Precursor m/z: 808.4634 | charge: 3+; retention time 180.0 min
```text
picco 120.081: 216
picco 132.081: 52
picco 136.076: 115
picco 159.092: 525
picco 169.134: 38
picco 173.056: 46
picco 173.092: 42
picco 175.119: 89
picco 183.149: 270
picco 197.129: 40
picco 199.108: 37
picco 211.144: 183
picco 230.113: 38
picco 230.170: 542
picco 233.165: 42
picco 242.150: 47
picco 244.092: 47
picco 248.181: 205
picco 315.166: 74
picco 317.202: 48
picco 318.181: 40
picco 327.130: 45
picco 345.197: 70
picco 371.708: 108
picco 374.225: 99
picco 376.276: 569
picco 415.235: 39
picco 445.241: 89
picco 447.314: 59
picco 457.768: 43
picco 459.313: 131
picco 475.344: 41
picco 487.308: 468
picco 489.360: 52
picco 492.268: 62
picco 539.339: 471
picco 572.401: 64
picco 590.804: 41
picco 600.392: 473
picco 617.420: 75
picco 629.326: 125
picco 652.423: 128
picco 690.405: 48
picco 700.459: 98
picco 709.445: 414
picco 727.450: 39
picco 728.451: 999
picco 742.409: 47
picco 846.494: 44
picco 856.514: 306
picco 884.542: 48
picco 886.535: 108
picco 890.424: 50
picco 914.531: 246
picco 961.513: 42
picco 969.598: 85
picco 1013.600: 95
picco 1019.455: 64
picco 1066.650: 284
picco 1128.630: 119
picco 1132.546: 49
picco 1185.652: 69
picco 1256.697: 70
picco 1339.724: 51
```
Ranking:
1. [TMT6plex]-SGLIQWVDGATPLFGLYK[TMT6plex] (almost certain)
Modified residues: a TMT 6/10/11-plex tag on the N-terminus and a TMT 6/10/11-plex tag on K18 | Precursor error: +0.7 ppm | Bonds covered: 16 of 17 | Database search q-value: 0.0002 | Protein match: Serine/threonine-protein kinase SMG1 (SMG1, Q96Q15) | Residues: 2202-2219 | Taxon: Homo sapiens | Measured neutral mass: 2422.368 Da | Residues the ladder does not order: A10-T11
What each peak is:
```text
picco 120.081: 216 (F immonium)
picco 132.081: 52 (?)
picco 136.076: 115 (Y immonium)
picco 159.092: 525 (W immonium)
picco 169.134: 38 (?)
picco 173.056: 46 (internal DG)
picco 173.092: 42 (internal AT)
picco 175.119: 89 (?)
picco 183.149: 270 (internal PL-CO)
picco 197.129: 40 (?)
picco 199.108: 37 (internal TP)
picco 211.144: 183 (internal PL)
picco 230.113: 38 (internal GAT)
picco 230.170: 542 (cleaved tag)
picco 233.165: 42 (?)
picco 242.150: 47 (internal IQ)
picco 244.092: 47 (internal DGA)
picco 248.181: 205 (?)
picco 315.166: 74 (?)
picco 317.202: 48 (b1)
picco 318.181: 40 (internal LFG)
picco 327.130: 45 (?)
picco 345.197: 70 (?)
picco 371.708: 108 (?)
picco 374.225: 99 (b2)
picco 376.276: 569 (y1)
picco 415.235: 39 (internal PLFG)
picco 445.241: 89 (?)
picco 447.314: 59 (?)
picco 457.768: 43 (?)
picco 459.313: 131 (a3)
picco 475.344: 41 (?)
picco 487.308: 468 (b3)
picco 489.360: 52 (?)
picco 492.268: 62 (?)
picco 539.339: 471 (y2)
picco 572.401: 64 (a4)
picco 590.804: 41 (?)
picco 600.392: 473 (b4)
picco 617.420: 75 (?)
picco 629.326: 125 (?)
picco 652.423: 128 (y3)
picco 690.405: 48 (?)
picco 700.459: 98 (a5)
picco 709.445: 414 (y4)
picco 727.450: 39 (?)
picco 728.451: 999 (b5)
picco 742.409: 47 (?)
picco 846.494: 44 (?)
picco 856.514: 306 (y5)
picco 884.542: 48 (?)
picco 886.535: 108 (a6)
picco 890.424: 50 (?)
picco 914.531: 246 (b6)
picco 961.513: 42 (?)
picco 969.598: 85 (y6)
picco 1013.600: 95 (b7)
picco 1019.455: 64 (?)
picco 1066.650: 284 (y7)
picco 1128.630: 119 (b8)
picco 1132.546: 49 (?)
picco 1185.652: 69 (b9)
picco 1256.697: 70 (?)
picco 1339.724: 51 (b11-H2O)
```

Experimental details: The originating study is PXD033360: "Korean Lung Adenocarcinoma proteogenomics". The sample was taken from Homo sapiens. Conditions of this sample: material: lung tissue; clinical group: never-smoker lung adenocarcinoma without EGFR or ALK alteration; extract: tryptic peptides, high-pH reversed-phase fraction, global proteome; fraction: 1. The protease used was trypsin. Spectra were acquired by HCD fragmentation; the instrument was Q Exactive.